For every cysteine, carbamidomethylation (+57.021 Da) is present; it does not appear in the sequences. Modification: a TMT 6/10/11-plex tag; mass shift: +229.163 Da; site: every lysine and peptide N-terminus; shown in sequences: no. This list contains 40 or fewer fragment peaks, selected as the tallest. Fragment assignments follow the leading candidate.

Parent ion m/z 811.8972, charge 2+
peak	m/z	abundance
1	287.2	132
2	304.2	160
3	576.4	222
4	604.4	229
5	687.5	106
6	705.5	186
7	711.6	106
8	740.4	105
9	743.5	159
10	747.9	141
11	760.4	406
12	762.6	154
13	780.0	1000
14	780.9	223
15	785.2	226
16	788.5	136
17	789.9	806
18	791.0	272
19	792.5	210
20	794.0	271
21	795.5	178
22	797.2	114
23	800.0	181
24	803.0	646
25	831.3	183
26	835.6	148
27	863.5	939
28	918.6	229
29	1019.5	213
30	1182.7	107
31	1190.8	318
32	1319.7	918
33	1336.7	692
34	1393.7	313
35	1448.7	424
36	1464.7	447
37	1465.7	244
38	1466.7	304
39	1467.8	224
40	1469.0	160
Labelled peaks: 863.5 b7, 1319.7 b11, 1336.7 y12, 803.0 parent-18^2+, 1448.7 b12, 760.4 y6, 1190.8 b10, 604.4 b4, 918.6 y8, 576.4 a4, 1019.5 y9, 792.5 b6, 705.5 b5, 831.3 y7, 304.2 y2, 743.5 y6-17, 835.6 a7, 287.2 b1 or y2-17, 1182.7 y10, 687.5 b5-18
Peptide candidates: {"GPGYTSAPTEEER": "99%"}
Elemental formula: C66[13C]4H108N17[15N]O26 | Monoisotopic mass: 1621.7787 Da | Error: +0.7 ppm | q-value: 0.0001 | Measured neutral mass: 1621.780 Da

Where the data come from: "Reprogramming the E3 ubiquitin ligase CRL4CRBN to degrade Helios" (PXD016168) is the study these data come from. The analysed material came from Homo sapiens. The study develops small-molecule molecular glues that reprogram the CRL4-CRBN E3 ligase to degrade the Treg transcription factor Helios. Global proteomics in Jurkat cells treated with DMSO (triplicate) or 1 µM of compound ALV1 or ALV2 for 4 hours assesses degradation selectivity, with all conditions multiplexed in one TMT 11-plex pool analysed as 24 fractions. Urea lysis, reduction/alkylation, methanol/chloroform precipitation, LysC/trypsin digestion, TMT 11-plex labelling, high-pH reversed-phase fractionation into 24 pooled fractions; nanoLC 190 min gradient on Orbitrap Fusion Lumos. Sample conditions: run type: fraction series; strain: Jurkat; material: cells; health: T-cell acute lymphoblastic leukemia cell line; time: 4 hours; tmt channels: vehicle (DMSO) x3, ALV1 1 µM, ALV2 1 µM; fraction: 14. Protease for the digest: trypsin. These are CID spectra acquired on Orbitrap Fusion Lumos. Fragment m/z values are accurate only to about 0.5.